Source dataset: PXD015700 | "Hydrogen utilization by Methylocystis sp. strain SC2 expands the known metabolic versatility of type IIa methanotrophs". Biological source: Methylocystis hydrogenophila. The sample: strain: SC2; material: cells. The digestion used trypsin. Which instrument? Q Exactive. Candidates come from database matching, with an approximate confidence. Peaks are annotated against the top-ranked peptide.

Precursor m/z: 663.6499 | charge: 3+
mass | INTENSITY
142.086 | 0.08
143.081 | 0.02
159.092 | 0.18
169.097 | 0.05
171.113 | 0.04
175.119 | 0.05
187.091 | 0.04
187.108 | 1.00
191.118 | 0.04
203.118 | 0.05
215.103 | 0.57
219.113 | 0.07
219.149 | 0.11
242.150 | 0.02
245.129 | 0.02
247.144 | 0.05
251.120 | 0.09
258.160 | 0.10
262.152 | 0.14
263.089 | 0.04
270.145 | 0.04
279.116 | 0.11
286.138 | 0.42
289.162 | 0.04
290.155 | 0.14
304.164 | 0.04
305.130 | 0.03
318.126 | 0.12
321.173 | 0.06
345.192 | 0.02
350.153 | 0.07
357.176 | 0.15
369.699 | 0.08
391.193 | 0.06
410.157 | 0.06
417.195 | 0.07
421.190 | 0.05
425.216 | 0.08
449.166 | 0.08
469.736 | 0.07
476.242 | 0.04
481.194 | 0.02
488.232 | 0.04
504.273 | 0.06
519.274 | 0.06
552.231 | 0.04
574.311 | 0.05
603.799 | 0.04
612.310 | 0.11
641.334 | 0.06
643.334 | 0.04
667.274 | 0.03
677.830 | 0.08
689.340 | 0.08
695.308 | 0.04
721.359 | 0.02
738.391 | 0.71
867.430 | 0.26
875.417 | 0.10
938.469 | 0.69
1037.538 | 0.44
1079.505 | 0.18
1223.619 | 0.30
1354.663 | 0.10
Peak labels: 175.119 y1+ +R; 262.152 y2+ +S; 391.193 y3+ +E; 504.273 y4+ +L; 641.334 y5+ +H; 321.173 y5++; 738.391 y6+ +P; 369.699 y6++; 867.430 y7+ +E; 938.469 y8+ +A; 469.736 y8++; 1037.538 y9+ +V; 519.274 y9++; 1223.619 y10+ +W; 612.310 y10++; 1354.663 y11+ +M; 677.830 y11++; 215.103 b2+ +DV; 286.138 b3+ +A; 357.176 b4+ +A; 245.129 y2-NH3+; 721.359 y6-NH3+; 425.216 y7-H2O++; 603.799 y10-NH3++; 187.108 a2+; 143.081 int. AA; 171.113 int. VA; 191.118 int. AF-CO; 219.113 int. AF; 242.150 int. VAA; 251.120 int. FM-CO; 263.089 int. MM; 279.116 int. FM; 318.126 int. MW; 350.153 int. AFM; 410.157 int. FMM; 417.195 int. MWV; 421.190 int. AAFM; 449.166 int. MMW; 481.194 int. AFMM; 488.232 int. MWVA; 159.092 immonium W
Top hit: DVAAFMMWVAEPHLESR [99%]
Formula: C89H133N23O25S2
Neutral mass: 1987.928 Da
Residues the ladder does not order: D1-V2, F5-M6
Likely interfering peptide: VFGFWDWVGGR, charge 2, m/z 663.32; its peaks: 247.144 b2+; 289.162 y3+; 304.164 b3+; 574.311 y5+; 689.340 y6+; 875.417 y7+; 1079.505 y9+